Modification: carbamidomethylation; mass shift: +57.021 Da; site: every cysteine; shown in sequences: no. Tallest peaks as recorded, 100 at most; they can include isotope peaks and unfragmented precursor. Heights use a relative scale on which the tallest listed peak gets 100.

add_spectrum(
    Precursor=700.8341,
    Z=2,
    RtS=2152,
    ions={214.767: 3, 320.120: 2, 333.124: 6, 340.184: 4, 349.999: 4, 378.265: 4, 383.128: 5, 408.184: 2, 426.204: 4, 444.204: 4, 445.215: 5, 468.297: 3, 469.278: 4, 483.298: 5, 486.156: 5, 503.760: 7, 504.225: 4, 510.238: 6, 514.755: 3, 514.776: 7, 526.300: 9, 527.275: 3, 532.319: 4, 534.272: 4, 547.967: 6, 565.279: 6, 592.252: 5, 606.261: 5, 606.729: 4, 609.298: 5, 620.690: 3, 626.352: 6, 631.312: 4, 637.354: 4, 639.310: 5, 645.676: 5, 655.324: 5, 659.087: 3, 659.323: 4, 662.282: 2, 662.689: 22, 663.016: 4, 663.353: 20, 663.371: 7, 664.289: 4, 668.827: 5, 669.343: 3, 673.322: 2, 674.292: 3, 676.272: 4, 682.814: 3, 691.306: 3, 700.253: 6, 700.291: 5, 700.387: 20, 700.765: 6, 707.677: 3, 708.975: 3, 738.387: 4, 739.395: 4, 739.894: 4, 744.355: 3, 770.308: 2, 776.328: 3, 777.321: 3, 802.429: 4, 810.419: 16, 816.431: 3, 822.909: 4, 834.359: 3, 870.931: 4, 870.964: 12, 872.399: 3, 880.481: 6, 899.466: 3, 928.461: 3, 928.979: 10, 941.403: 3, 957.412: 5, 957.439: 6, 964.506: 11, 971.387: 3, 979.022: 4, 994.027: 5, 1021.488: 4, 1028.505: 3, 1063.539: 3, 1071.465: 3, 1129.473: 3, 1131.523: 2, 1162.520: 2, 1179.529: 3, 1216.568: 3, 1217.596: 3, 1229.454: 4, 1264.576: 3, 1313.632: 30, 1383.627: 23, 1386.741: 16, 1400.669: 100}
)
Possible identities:
1. SPSTAM[Oxidation]ANVFGFR	90%
Modified residues: oxidation on M6 | Theoretical neutral mass: 1399.6554 Da | Precursor error: -1.3 ppm | Matched intensity: 30% | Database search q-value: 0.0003 | Neutral mass: 1399.654 Da | Residues whose order the peaks leave open: V9-R13
Peak identities: 426.20 is b5-18, 444.20 is b5, 514.76 is y9^2, 565.28 is y10^2, 662.28 is b7, 739.40 is y6, 776.33 is b8, 810.42 is y7, 964.51 is y9-64, 1028.51 is y9, 1216.57 is y11, 1313.63 is y12, 1400.67 is prec

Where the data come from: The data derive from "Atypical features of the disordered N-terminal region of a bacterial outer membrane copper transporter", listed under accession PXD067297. Organism: Caulobacter vibrioides NA1000. Digestion of the proteins employed trypsin. What were the spectra measured on? timsTOF Pro.